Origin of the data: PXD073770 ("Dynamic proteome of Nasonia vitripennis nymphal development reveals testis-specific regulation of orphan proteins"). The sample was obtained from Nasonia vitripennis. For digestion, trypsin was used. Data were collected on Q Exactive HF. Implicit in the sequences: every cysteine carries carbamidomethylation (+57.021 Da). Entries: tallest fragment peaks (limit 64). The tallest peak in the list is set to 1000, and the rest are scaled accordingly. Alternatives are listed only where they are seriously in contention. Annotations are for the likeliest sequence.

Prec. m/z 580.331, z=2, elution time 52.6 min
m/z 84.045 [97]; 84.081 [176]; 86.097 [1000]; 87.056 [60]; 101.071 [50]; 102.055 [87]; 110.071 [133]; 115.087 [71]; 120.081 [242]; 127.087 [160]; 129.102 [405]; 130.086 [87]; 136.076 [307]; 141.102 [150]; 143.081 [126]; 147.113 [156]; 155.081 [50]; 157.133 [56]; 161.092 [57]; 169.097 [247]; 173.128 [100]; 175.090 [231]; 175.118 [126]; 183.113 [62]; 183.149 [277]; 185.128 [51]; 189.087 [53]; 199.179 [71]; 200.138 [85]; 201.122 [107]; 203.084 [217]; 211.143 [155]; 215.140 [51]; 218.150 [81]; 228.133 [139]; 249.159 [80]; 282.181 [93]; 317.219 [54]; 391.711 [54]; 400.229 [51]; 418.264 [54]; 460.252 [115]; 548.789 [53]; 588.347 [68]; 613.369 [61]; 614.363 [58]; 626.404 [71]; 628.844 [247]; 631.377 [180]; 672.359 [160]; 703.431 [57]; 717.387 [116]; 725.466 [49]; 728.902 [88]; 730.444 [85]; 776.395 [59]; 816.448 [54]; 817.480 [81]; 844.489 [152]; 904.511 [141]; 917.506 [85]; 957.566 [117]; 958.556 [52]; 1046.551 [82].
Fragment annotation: 86.097 immonium L/I, 129.102 y1-H2O, 175.090 a2, 203.084 b2, 631.377 y6, 84.081 immonium K-NH3, 147.113 y1, 844.489 y8, 957.566 y9, 201.122 y2-NH3, 84.045 immonium Q-NH3, 130.086 y1-NH3, 730.444 y7, 200.138 y2-H2O, 218.150 y2, 613.369 y6-H2O, 87.056 immonium N, 317.219 y3, 101.071 immonium Q
Candidate sequences: {"AMLNVSQVVAK": "near certain"}
Modifications: none; Bond coverage: 7 of 10; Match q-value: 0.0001; Species: Nasonia vitripennis; Precursor neutral mass: 1158.647 Da
Probable second peptide in the scan: APILSPIETVEKPTSR (3+), giving 169.097 b2, 175.118 y1, 282.181 b3, 460.252 y4, 588.347 y5, 717.387 y6, 917.506 y8, 1046.551 y9